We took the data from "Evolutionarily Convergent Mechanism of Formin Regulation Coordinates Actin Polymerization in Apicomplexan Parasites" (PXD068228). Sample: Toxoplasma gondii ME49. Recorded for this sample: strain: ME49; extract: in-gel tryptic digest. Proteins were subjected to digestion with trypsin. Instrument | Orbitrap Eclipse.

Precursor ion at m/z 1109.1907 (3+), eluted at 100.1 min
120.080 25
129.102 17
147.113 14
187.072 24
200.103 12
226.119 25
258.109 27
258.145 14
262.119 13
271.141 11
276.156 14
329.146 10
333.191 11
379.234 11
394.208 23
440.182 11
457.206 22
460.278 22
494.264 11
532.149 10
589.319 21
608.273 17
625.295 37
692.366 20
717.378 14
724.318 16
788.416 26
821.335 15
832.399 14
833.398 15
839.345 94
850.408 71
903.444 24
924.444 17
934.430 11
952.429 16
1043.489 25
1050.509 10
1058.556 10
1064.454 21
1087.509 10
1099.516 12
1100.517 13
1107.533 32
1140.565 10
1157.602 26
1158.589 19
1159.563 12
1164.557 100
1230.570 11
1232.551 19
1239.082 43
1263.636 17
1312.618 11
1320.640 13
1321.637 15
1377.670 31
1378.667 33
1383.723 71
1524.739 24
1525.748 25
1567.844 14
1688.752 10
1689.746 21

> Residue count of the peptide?
Residue count: 33.

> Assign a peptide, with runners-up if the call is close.
QAAGEPAPQPPIADDDDIFGGVGGFDAQEALEK
Chance of being right: 99%

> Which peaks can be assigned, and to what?
147.113 y1; 276.156 y2; 460.278 y4; 589.319 y5; 717.378 y6; 788.416 y7; 903.444 y8; 1050.509 y9; 1107.533 y10; 1164.557 y11; 1263.636 y12; 1320.640 y13; 1377.670 y14; 1524.739 y15; 934.430 y18^2+; 200.103 b2; 271.141 b3; 457.206 b5; 625.295 b7; 850.408 b9; 1157.602 b12; 1688.752 b17; 129.102 y1-18; 258.145 y2-18; 440.182 b5-17; 608.273 b7-17; 832.399 b9-18; 1140.565 b12-17; 187.072 internal GE; 226.119 internal PQ; 258.109 internal QE; 262.119 internal FGG; 329.146 internal AQE; 379.234 internal PPIA; 394.208 internal PAPQ; 494.264 internal PPIAD; 120.080 imm F; 1321.637 y13 isotope; 1378.667 y14 isotope; 1525.748 y15 isotope; 1689.746 b17 isotope

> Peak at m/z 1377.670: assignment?
m/z 1377.670 represents y14, namely the last 14 residues (GGVGGFDAQEALEK), charge 1+.

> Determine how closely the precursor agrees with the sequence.
Taking 1109.1880 as the calculated m/z, the error equals +2.4 ppm.

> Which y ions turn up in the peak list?
y1, y2, y4, y5, y6, y7, y8, y9, y10, y11, y12, y13, y14, y15 and y18.